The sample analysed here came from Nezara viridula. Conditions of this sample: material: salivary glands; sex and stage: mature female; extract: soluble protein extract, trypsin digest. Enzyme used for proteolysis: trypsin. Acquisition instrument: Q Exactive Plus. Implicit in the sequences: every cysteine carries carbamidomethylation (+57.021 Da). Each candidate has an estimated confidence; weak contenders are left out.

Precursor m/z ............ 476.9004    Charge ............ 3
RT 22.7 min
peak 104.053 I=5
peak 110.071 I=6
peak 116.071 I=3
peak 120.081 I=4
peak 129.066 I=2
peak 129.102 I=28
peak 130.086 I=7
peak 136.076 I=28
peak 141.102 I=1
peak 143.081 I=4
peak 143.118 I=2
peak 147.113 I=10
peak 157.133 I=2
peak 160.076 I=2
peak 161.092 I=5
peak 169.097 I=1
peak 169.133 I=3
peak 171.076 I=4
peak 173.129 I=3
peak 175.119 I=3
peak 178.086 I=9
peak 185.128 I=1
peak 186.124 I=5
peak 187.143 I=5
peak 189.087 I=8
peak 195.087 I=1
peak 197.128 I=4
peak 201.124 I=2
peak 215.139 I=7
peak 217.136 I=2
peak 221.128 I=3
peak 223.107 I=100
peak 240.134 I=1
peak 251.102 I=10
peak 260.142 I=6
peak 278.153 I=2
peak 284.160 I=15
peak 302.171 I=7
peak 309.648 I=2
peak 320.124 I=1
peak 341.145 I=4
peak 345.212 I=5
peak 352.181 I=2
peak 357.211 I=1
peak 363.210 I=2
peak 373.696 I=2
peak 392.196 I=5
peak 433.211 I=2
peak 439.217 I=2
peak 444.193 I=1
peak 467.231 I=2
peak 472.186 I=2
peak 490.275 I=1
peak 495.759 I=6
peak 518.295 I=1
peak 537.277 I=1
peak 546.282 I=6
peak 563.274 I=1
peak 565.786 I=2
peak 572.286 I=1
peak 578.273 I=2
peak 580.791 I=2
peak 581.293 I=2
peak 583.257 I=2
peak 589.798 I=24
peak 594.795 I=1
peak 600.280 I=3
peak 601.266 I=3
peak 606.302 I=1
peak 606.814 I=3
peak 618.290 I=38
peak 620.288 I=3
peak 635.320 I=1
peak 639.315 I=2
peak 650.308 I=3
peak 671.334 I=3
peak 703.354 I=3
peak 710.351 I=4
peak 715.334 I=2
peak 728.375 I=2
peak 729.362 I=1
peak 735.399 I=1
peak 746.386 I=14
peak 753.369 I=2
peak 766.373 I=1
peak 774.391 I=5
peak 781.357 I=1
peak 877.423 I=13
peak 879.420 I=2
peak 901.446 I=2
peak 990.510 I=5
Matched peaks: 147.113 is y1; 278.153 is y2; 392.196 is y3; 618.290 is y5; 309.648 is y5 2+; 746.386 is y6; 373.696 is y6 2+; 877.423 is y7; 439.217 is y7 2+; 990.510 is y8; 495.759 is y8 2+; 546.282 is y9 2+; 589.798 is y10 2+; 671.334 is y11 2+; 251.102 is b2; 129.102 is y1-H2O; 130.086 is y1-NH3; 260.142 is y2-H2O; 600.280 is y5-H2O; 601.266 is y5-NH3; 728.375 is y6-H2O; 729.362 is y6-NH3; 537.277 is y9-H2O 2+; 580.791 is y10-H2O 2+; 320.124 is b3-H2O; 223.107 is a2; 161.092 is internal-ST-CO; 171.076 is internal-ST-H2O; 187.143 is internal-TL-CO; 189.087 is internal-ST; 197.128 is internal-TL-H2O; 215.139 is internal-TL; 284.160 is internal-STL-H2O; 302.171 is internal-STL; 341.145 is internal-PEN; 433.211 is internal-STLM; 472.186 is internal-PENM; 104.053 is imm(M); 136.076 is imm(Y); 581.293 is y10-H2O 2+ 13C
Hits:
1. SYSTLMKPENMK (confident)
Mods: none | Molecular formula: C61H101N15O20S2 | Precursor error: +0.3 ppm | Backbone bonds with an ion: 10 of 11 | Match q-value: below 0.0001 | From protein: Coiled-coil domain-containing protein 25 (NEZAVI_LOCUS79, A0A9P0E017) | Protein positions: 198-209 | Order not shown by the fragments: P8-E9